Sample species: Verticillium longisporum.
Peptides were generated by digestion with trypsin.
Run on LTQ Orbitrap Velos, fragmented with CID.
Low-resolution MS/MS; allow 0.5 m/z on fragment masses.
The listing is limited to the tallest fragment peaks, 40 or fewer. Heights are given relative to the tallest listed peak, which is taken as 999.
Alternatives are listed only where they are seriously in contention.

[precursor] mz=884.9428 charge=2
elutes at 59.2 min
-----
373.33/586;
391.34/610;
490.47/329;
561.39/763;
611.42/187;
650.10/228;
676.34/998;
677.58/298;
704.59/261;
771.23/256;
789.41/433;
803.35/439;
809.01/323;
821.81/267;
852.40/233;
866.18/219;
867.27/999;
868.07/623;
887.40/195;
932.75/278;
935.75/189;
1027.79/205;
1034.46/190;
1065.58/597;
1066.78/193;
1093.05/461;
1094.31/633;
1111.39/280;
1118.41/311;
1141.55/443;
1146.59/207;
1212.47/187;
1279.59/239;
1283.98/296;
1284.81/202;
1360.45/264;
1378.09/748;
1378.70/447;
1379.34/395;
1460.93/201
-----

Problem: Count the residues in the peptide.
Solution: The peptide is 16 residues long.

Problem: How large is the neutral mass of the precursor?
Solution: By the relation M = (m/z − 1.00728) × 2, M is 1767.871 Da.

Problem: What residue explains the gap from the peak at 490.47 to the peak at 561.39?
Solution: Delta = 70.92; match: alanine (A) (residue mass 71.04).

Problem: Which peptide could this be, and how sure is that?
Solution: VVDTAAFM[Dioxidation]LIDAVESR
Match probability: 0.90

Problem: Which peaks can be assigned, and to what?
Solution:
867.27 b8
676.34 y6
561.39 y5
868.07 b8 isotope
391.34 y3
1065.58 y9
1378.70 b13
789.41 y7
490.47 y4
1283.98 y11
704.59 b7
1279.59 b12
1284.81 y11 isotope
1212.47 y10

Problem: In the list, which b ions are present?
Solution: b7, b8, b12 and b13.